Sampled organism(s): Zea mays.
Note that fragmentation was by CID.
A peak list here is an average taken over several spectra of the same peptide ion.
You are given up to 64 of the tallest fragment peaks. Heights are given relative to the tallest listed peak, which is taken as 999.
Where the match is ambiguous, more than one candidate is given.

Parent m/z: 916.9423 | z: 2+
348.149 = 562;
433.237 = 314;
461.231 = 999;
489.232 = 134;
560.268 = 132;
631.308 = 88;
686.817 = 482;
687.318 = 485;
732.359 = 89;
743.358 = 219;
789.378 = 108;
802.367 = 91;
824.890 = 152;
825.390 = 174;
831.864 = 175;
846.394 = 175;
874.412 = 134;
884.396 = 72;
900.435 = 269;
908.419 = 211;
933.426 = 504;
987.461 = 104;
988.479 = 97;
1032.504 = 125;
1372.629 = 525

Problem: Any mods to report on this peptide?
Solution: No modifications to list.

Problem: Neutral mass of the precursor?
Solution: In daltons, 1831.870, from (m/z − 1.00728) × 2.

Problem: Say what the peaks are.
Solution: 489.232 (y(4)), 560.268 (y(5)), 631.308 (y(6)), 732.359 (y(7)), 789.378 (y(8)), 846.394 (y(9)), 933.426 (y(10)), 1032.504 (y(11)), 1372.629 (y(14)), 686.817 (y(14)^2), 743.358 (y(15)^2), 824.890 (y(16)^2), 348.149 (b(3)), 461.231 (b(4)), 687.318 (b(6)), 900.435 (b(8)), 987.461 (b(9)), 433.237 (a(4)), 908.419 (precursor-NH3^2), 825.390 (y(16)^2 M+1), 988.479 (b(9) M+1)

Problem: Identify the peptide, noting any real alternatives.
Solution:
- SPYLPENVSGGTAAANER (very strong, 99%)

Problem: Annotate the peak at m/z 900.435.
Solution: m/z 900.435 is due to b(8), that is, the first 8 residues (SPYLPENV), charge 1+.

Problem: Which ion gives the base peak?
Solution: m/z 461.231 = b(4); the first 4 residues (SPYL), charge 1+.

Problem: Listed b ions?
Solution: b3, b4, b6, b8 and b9.

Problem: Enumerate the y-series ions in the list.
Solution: y4, y5, y6, y7, y8, y9, y10, y11, y14, y15 and y16.